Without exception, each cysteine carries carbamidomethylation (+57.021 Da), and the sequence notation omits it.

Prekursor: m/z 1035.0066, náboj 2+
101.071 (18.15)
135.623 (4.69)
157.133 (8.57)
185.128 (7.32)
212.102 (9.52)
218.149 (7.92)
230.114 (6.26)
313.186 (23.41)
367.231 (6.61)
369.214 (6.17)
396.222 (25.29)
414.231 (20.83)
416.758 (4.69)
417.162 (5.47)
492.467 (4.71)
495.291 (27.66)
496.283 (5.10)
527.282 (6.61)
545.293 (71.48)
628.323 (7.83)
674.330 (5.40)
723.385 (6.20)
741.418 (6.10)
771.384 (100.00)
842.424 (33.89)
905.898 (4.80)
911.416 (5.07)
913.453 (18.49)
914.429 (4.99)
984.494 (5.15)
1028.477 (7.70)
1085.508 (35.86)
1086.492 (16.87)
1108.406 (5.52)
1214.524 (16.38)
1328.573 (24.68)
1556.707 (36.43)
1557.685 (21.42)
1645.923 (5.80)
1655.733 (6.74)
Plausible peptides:
- ALQTVDLNEGDAAPEPTEAK, probability 0.99
Modified residues: none
Elemental formula: C87H141N23O35
Monoisotopic mass: 2067.9960 Da
Protein: Breast carcinoma-amplified sequence 1 (BCAS1, O75363)
Location: 412-431
Protein's organism: Homo sapiens
Measured neutral mass: 2067.999 Da
Stretches of unproven order: A1-L2, N8-E9, P16-E18, A19-K20
Fragment annotation: 218.149 y2 | 545.293 y5 | 674.330 y6 | 771.384 y7 | 842.424 y8 | 913.453 y9 | 1028.477 y10 | 1085.508 y11 | 1328.573 y13 | 1556.707 y15 | 185.128 b2 | 313.186 b3 | 414.231 b4 | 628.323 b6 | 741.418 b7 | 984.494 b9 | 527.282 y5-H2O | 396.222 b4-H2O | 495.291 b5-H2O | 496.283 b5-NH3 | 157.133 a2 | 212.102 internal QT-H2O | 230.114 internal QT | 101.071 Imm-Q

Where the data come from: The sample analysed here came from Homo sapiens. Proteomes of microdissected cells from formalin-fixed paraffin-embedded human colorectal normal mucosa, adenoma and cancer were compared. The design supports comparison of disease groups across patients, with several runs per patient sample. The sample: material: colorectal tissue, microdissected cells (FFPE); clinical group: normal mucosa. Fragmentation | HCD.